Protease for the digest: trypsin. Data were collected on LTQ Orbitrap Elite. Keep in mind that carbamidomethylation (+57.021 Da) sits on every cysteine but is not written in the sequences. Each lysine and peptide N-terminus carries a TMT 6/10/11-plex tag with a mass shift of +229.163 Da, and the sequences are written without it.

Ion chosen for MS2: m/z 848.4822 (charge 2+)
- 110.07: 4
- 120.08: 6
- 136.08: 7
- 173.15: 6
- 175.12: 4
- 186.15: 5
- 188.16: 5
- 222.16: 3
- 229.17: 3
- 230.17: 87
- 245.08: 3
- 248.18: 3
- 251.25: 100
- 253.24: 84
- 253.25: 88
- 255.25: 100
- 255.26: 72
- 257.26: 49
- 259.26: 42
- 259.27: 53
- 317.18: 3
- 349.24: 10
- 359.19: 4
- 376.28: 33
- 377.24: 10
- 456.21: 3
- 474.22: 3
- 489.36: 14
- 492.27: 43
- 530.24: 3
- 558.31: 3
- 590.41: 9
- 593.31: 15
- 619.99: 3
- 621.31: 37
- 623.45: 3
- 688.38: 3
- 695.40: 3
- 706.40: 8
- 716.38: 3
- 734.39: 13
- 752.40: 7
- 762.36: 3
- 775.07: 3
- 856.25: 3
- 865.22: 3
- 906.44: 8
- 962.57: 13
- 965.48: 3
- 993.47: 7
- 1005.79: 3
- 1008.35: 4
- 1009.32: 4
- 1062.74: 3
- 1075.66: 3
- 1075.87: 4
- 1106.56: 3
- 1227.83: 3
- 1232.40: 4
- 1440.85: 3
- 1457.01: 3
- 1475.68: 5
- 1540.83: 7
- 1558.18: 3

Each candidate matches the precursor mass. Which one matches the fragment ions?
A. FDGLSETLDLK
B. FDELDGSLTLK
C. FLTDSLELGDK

Option B, FDELDGSLTLK.

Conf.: 99%
Fragment annotation:
376.28,y(1)
489.36,y(2)
590.41,y(3)
962.57,y(7)
1075.66,y(8)
377.24,b(1)
492.27,b(2)
621.31,b(3)
734.39,b(4)
906.44,b(6)
993.47,b(7)
1106.56,b(8)
716.38,b(4)-H2O
349.24,a(1)
593.31,a(3)
706.40,a(4)
965.48,a(7)
359.19,int GSLT
120.08,immonium F
230.17,tag ion